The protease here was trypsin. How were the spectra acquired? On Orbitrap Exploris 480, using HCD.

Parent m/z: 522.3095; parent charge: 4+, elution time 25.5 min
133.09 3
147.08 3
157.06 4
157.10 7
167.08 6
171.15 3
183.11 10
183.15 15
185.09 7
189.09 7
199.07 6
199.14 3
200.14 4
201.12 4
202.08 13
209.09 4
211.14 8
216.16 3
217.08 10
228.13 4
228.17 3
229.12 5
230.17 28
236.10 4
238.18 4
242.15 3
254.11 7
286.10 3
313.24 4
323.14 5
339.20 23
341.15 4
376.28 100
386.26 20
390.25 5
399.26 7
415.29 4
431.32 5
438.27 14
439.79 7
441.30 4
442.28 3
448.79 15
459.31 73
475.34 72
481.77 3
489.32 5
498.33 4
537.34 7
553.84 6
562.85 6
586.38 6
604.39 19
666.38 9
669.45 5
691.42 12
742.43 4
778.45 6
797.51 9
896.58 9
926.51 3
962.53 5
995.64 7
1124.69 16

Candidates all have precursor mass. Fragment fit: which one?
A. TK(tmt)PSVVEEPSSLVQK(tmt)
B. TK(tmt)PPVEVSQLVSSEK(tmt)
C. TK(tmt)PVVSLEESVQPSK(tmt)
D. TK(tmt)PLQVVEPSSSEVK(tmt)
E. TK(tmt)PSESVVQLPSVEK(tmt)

The answer is D. b and y ions matched: 3 for A, 3 for B, 2 for C, 18 for D and 4 for E.

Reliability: 0.99
Assignments:
m/z 376.28: y1+
m/z 475.34: y2+
m/z 238.18: y2++
m/z 604.39: y3+
m/z 691.42: y4+
m/z 778.45: y5+
m/z 962.53: y7+
m/z 481.77: y7++
m/z 459.31: b2+
m/z 669.45: b4+
m/z 797.51: b5+
m/z 399.26: b5++
m/z 896.58: b6+
m/z 448.79: b6++
m/z 995.64: b7+
m/z 498.33: b7++
m/z 1124.69: b8+
m/z 562.85: b8++
m/z 586.38: y3-H2O+
m/z 441.30: b2-H2O+
m/z 442.28: b2-NH3+
m/z 390.25: b5-H2O++
m/z 439.79: b6-H2O++
m/z 489.32: b7-H2O++
m/z 553.84: b8-H2O++
m/z 431.32: a2+
m/z 157.10: PS-CO internal
m/z 167.08: PS-H2O internal
m/z 171.15: VV-CO internal
m/z 183.15: PL-CO internal
m/z 185.09: PS internal
m/z 189.09: SE-CO internal
m/z 199.07: SE-H2O internal
m/z 199.14: VV internal
m/z 200.14: QV-CO internal
m/z 201.12: VE-CO internal
m/z 211.14: PL internal
m/z 217.08: SE internal
m/z 228.13: QV internal
m/z 229.12: VE internal
m/z 242.15: LQ internal
m/z 339.20: PLQ internal
m/z 438.27: PLQV internal
m/z 537.34: PLQVV internal
m/z 666.38: PLQVVE internal
m/z 230.17: intact tag